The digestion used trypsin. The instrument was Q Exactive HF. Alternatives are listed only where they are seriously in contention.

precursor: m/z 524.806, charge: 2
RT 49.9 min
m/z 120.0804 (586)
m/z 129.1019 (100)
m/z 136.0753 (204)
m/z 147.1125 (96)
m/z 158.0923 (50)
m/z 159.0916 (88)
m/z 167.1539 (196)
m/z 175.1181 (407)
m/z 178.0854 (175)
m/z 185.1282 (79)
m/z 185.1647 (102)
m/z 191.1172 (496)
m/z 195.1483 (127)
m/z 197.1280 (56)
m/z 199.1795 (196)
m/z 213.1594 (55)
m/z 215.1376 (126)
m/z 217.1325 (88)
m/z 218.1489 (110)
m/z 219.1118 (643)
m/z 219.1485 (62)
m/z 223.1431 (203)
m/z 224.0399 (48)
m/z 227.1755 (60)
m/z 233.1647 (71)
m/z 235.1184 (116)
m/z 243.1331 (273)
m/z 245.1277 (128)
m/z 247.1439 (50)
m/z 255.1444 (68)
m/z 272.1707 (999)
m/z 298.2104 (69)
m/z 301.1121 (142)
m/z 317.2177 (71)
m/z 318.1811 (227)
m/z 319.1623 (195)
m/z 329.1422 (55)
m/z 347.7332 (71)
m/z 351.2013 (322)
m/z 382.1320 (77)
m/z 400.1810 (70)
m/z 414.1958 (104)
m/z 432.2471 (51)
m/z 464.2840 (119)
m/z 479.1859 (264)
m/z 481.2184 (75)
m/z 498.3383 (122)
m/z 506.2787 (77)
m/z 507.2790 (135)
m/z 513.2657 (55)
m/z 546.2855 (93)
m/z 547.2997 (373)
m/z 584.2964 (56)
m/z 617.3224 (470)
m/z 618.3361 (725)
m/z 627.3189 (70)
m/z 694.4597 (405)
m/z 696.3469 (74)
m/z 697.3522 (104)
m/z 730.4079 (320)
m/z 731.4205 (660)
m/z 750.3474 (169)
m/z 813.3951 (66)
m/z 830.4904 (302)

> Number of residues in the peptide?
Length: 10 residues.

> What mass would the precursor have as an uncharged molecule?
The neutral mass is 1047.597 Da, from (m/z − 1.00728) × 2.

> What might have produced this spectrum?
1) AFVLAGMLAR, 90%

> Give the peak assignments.
- immonium F, 120.0804
- y1-17, 158.0923
- y1, 175.1181
- a2, 191.1172
- b2, 219.1118
- b3, 318.1811
- y5, 547.2997
- y6, 618.3361
- y7, 731.4205
- y8, 830.4904

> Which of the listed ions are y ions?
y1, y5, y6, y7 and y8.